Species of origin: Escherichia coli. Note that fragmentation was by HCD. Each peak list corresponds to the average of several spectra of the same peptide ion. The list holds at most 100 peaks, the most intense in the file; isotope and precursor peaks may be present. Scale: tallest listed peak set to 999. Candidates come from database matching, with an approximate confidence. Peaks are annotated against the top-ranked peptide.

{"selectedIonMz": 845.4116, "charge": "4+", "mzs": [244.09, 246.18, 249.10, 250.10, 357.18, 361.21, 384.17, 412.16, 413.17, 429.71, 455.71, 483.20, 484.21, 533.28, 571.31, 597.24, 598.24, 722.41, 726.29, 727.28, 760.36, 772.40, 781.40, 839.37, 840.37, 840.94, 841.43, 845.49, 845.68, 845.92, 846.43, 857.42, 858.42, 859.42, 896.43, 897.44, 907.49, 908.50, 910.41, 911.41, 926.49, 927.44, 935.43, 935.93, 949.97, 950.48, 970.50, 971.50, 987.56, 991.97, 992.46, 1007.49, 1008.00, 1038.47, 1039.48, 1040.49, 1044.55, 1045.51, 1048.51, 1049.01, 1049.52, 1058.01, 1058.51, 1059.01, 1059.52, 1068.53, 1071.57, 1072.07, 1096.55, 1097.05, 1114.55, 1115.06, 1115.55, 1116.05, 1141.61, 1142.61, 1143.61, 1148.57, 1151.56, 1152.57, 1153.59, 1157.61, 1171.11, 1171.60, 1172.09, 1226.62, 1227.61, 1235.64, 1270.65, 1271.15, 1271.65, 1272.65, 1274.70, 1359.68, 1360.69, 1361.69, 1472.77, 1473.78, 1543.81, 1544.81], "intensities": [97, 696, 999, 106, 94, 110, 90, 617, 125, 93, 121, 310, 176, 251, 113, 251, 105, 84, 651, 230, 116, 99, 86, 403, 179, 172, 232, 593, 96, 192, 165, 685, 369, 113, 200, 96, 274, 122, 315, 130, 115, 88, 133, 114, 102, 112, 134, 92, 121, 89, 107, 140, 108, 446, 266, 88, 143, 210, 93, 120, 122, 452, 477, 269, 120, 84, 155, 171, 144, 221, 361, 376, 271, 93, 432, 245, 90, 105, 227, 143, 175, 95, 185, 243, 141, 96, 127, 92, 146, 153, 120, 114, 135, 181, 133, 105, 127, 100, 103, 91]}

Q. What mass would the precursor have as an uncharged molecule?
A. 3377.617 Da, calculated as (m/z − 1.00728) × 4.

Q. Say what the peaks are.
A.
  246.18 y2
  361.21 y3
  722.41 y6
  907.49 y8
  1044.55 y9
  1141.61 y10
  571.31 y10^2+
  1359.68 y12
  1472.77 y13
  1543.81 y14
  772.40 y14^2+
  840.94 y15^2+
  949.97 y17^2+
  1007.49 y18^2+
  1058.01 y19^2+
  1114.55 y20^2+
  1171.11 y21^2+
  1270.65 y23^2+
  249.10 b2
  412.16 b3
  483.20 b4
  597.24 b5
  726.29 b6
  839.37 b7
  910.41 b8
  455.71 b8^2+
  1038.47 b9
  1151.56 b10
  1226.62 y22-17^2+
  384.17 a3
  244.09 NE internal
  357.18 NEL internal
  250.10 b2 13C
  413.17 b3 13C
  484.21 b4 13C
  598.24 b5 13C
  727.28 b6 13C
  840.37 b7 13C
  841.43 y15^2+ 13C
  908.50 y8 13C
  911.41 b8 13C
  950.48 y17^2+ 13C
  1008.00 y18^2+ 13C
  1039.48 b9 13C
  1040.49 b9 13C2
  1058.51 y19^2+ 13C
  1059.01 y19^2+ 13C2
  1059.52 y19^2+ 13C3
  1115.06 y20^2+ 13C
  1115.55 y20^2+ 13C2
  1116.05 y20^2+ 13C3
  1142.61 y10 13C
  1143.61 y10 13C2
  1152.57 b10 13C
  1171.60 y21^2+ 13C
  1172.09 y21^2+ 13C2
  1271.15 y23^2+ 13C
  1271.65 y23^2+ 13C2
  1360.69 y12 13C
  1361.69 y12 13C2
  1473.78 y13 13C
  1544.81 y14 13C

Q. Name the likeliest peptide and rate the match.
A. Q[Gln->pyro-Glu]HYANELAQLITDSMHALSMPHGQFTIDVK - 0.99

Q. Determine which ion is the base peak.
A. m/z 249.10 is due to b2, that is, the first 2 residues (QH), charge 1+.

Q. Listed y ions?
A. y2, y3, y6, y8, y9, y10, y12, y13, y14, y15, y17, y18, y19, y20, y21 and y23.